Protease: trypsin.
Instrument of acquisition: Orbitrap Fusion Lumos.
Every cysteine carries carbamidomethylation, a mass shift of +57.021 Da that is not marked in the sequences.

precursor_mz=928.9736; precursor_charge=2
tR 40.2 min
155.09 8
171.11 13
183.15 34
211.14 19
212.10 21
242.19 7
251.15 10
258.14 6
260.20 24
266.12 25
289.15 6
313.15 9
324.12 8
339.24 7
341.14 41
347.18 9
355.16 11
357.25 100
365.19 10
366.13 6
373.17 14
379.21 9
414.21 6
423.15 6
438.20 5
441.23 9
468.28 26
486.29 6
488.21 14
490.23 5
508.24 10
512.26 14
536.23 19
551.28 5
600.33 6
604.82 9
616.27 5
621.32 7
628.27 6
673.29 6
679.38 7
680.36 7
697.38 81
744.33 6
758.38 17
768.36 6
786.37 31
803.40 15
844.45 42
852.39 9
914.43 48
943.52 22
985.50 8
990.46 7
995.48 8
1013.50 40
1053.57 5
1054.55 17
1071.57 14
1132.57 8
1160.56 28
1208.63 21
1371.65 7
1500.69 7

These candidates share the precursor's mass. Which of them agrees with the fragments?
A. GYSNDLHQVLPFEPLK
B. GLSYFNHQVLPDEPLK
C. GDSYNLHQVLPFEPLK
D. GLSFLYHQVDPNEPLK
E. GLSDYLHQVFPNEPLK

E
Matched b and y ions by option: 5 for A, 7 for B, 6 for C, 10 for D and 20 for E.

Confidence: secure, 99%
Assigned peaks: 171.11 -> b2 | 183.15 -> PL-CO internal | 211.14 -> PL internal | 212.10 -> PN internal | 242.19 -> y2-H2O | 251.15 -> LH internal | 258.14 -> b3 | 260.20 -> y2 | 266.12 -> HQ internal | 339.24 -> y3-H2O | 341.14 -> PNE internal | 355.16 -> b4-H2O | 357.25 -> y3 | 365.19 -> HQV internal | 366.13 -> SDY internal | 373.17 -> b4 | 379.21 -> LHQ internal | 414.21 -> YLH internal | 438.20 -> PNEP internal | 468.28 -> y4-H2O | 486.29 -> y4 | 488.21 -> FPNE internal | 508.24 -> a5 | 512.26 -> HQVF internal | 536.23 -> b5 | 551.28 -> PNEPL internal | 600.33 -> y5 | 604.82 -> y10(2+) | 679.38 -> y6-H2O | 680.36 -> y6-NH3 | 697.38 -> y6 | 758.38 -> a7 | 768.36 -> b7-H2O | 786.37 -> b7 | 844.45 -> y7 | 914.43 -> b8 | 943.52 -> y8 | 985.50 -> a9 | 995.48 -> b9-H2O | 1013.50 -> b9 | 1053.57 -> y9-H2O | 1054.55 -> y9-NH3 | 1071.57 -> y9 | 1132.57 -> a10 | 1160.56 -> b10 | 1208.63 -> y10 | 1371.65 -> b12 | 1500.69 -> b13